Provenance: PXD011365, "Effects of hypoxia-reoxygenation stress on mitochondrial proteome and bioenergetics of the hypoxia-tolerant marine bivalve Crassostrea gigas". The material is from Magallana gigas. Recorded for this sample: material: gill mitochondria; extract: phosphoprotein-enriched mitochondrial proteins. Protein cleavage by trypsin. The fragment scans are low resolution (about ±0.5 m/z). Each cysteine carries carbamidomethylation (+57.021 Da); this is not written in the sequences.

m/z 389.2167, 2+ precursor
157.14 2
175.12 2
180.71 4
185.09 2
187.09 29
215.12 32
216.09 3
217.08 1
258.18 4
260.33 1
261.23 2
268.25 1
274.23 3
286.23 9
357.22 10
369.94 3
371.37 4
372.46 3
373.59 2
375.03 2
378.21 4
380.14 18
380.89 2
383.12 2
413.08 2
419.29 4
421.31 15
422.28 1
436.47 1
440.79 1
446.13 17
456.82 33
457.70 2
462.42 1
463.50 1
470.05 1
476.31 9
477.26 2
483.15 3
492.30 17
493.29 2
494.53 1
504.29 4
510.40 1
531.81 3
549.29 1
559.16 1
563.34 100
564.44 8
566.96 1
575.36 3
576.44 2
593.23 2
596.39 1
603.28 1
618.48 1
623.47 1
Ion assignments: y1 175.12, y2 274.23, y3 421.31, y4 492.30, y5 563.34, b2 215.12, b3 286.23, b4 357.22, b5 504.29, a2 187.09, a3 258.18, a5 476.31, a6 575.36, precursor-H2O++ 380.14, y3 isotope 422.28, y4 isotope 493.29, y5 isotope 564.44
Peptide: DVAAFVR
Probability correct: 99%
Theoretical neutral mass: 776.4181 Da
Intensity explained: 69%
Stretches of unproven order: D1-V2